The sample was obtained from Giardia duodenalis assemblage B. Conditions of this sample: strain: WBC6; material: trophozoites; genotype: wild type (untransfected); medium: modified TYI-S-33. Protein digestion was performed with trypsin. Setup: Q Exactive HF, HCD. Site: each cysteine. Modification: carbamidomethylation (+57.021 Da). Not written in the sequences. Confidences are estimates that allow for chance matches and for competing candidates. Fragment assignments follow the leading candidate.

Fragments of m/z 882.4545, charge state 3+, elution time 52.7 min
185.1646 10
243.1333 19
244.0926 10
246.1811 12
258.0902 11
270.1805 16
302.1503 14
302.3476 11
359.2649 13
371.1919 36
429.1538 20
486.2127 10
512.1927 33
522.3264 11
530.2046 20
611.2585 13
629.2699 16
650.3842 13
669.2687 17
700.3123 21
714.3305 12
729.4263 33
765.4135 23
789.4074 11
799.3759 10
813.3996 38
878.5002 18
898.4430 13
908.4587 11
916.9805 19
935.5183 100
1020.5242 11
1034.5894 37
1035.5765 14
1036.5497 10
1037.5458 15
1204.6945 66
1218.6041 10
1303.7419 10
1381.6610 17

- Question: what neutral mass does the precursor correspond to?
  Neutral mass: 2644.342 Da; formula: (m/z − 1.00728) × 3.

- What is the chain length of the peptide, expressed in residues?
  24 residues long.

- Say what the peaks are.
  246.18 (y2 +VK), 359.26 (y3 +L), 522.33 (y4 +Y), 650.38 (y5 +Q), 765.41 (y6 +D), 878.50 (y7 +I), 935.52 (y8 +G), 1034.59 (y9 +V), 1204.69 (y11 +GL), 916.98 (y17++), 243.13 (b2 +IE), 371.19 (b3 +Q), 714.33 (b6 +IDD), 813.40 (b7 +V), 244.09 (int DQ), 258.09 (int PC), 270.18 (int VGL), 429.15 (int PCGN), 530.20 (int PCGNT), 629.27 (int PCGNTV)

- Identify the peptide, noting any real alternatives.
  - IEQIDDVPCGNTVGLVGIDQYLVK	99%

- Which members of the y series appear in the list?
  y2, y3, y4, y5, y6, y7, y8, y9, y11 and y17.